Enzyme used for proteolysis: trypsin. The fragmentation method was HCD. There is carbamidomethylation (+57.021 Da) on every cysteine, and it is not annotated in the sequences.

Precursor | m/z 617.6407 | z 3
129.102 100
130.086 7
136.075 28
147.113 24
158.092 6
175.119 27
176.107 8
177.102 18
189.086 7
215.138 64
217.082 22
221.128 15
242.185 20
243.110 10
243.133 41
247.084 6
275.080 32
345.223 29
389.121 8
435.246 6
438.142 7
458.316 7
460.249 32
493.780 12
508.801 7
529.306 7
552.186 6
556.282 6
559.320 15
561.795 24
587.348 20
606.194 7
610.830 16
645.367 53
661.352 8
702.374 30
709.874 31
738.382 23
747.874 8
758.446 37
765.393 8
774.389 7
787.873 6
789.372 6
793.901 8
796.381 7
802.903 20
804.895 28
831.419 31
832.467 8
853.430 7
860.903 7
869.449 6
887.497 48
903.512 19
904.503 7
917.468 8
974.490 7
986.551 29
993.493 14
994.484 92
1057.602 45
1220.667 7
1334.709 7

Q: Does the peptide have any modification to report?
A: No, none to report.

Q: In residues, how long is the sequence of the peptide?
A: 16 residues.

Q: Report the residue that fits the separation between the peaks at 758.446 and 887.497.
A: With a residue mass of 129.043, glutamate (E) matches the gap of 129.051.

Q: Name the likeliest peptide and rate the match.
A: LENCNYAVELGKNQAK
Chance of being right: 99%

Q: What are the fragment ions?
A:
147.113 → y1
460.249 → y4
645.367 → y6
758.446 → y7
887.497 → y8
986.551 → y9
493.780 → y9^2
1057.602 → y10
529.306 → y10^2
1220.667 → y11
610.830 → y11^2
1334.709 → y12
747.874 → y13^2
804.895 → y14^2
243.133 → b2
129.102 → y1-H2O
130.086 → y1-NH3
435.246 → y8-H2O^2
796.381 → y14-NH3^2
860.903 → y15-NH3^2
215.138 → a2
243.110 → internal NQ
247.084 → internal NC-CO
275.080 → internal NC
389.121 → internal NCN
438.142 → internal CNY
552.186 → internal NCNY
136.075 → immonium Y